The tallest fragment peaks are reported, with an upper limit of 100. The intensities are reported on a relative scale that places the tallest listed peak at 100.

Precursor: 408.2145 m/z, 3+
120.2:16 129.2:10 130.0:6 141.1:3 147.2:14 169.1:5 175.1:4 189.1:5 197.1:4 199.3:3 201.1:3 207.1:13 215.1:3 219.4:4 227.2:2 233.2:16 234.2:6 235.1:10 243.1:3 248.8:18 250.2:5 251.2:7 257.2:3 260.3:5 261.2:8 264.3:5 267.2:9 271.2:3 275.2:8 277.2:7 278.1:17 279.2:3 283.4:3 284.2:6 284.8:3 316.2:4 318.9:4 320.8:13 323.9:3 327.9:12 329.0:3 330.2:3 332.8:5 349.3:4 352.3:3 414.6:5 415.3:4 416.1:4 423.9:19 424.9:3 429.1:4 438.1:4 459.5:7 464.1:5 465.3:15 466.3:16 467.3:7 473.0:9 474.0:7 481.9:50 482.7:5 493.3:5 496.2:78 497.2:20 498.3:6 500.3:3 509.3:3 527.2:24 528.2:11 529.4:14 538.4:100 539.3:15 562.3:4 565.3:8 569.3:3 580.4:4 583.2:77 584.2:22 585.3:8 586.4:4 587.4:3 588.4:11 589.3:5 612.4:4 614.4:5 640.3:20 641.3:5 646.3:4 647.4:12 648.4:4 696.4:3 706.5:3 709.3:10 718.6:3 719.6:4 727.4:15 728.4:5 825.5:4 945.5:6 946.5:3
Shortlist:
#1 FLHEISFAMK: 99%
Chemical formula: C58H87N13O14S
Calculated monoisotopic mass: 1221.6216 Da
Mass error: +0.0 ppm
Matched intensity: 56%
Backbone bonds with an ion: 7 of 9
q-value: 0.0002
Precursor neutral mass: 1221.622 Da
Identified fragments: y1 (147.2), y2 (278.1), y4 (496.2), y4^2 (248.8), y5 (583.2), y6 (696.4), y8^2 (481.9), y9^2 (538.4), b2 (261.2), b4 (527.2), b5 (640.3), b5^2 (320.8), b6 (727.4), y1-18 (129.2), y5-18 (565.3), y9-18^2 (529.4), b6-18 (709.3), a2 (233.2), y4 M+1 (497.2), b4 M+1 (528.2), y5 M+1 (584.2), b5 M+1 (641.3), b6 M+1 (728.4)

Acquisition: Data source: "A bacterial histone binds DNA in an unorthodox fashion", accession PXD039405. Experimental condition: organism: Bdellovibrio bacteriovorus; material: cells; extract: sucrose gradient top fraction (soluble cytosolic proteins); method: LTQ Orbitrap Velos, CID, 120 min stepped gradient. Proteolysis was carried out with trypsin. The technique used to fragment the peptides was CID. Expect fragment mass errors of up to 0.5 m/z.